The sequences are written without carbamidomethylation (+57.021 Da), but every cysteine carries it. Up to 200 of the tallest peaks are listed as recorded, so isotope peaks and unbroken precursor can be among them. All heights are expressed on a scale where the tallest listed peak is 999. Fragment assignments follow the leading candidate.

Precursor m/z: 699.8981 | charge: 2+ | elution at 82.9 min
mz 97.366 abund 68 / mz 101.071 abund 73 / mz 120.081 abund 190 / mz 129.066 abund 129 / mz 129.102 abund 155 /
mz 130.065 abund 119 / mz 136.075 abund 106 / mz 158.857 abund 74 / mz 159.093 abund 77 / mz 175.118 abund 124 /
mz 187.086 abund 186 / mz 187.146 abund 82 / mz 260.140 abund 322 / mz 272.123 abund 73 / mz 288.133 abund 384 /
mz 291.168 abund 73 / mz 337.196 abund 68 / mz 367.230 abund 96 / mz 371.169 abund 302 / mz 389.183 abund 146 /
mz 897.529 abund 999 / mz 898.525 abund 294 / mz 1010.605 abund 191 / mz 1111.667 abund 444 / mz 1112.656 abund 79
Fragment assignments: 175.118 y_1 +R; 897.529 y_8; 1010.605 y_9 +L; 1111.667 y_10 +T; 288.133 b_2 +TW; 389.183 b_3 +T; 371.169 b_3-H2O; 260.140 a_2; 367.230 int(PAVV); 159.093 imm. W; 898.525 y_8 M+1
Candidate: TWTLPAVVWIGR (fairly high)
Matched intensity: 70%
Backbone bonds with an ion: 4 of 11
From protein: Nephrocystin 3-like N-terminal domain-containing protein (ASPBRDRAFT_162737, A0A1L9U5M6)
Residues: 1805-1816
Organism: Aspergillus brasiliensis
Order taken from the database: T1-W2, P5-G11

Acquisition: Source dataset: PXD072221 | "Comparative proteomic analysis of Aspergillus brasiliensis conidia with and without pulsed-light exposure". Taxonomy: Aspergillus brasiliensis CBS 101740. Shotgun proteomics compared Aspergillus brasiliensis conidia exposed to a high-fluence pulsed-light treatment (xenon lamp) with untreated conidia, to assess molecular alterations such as oxidative damage. Four biological replicates per condition, label-free. Sample details: strain: CBS 101740; material: conidia; treatment: pulsed light; dose: 1.24 J/cm2. Digestion: trypsin. MS/MS acquired on Q Exactive HF.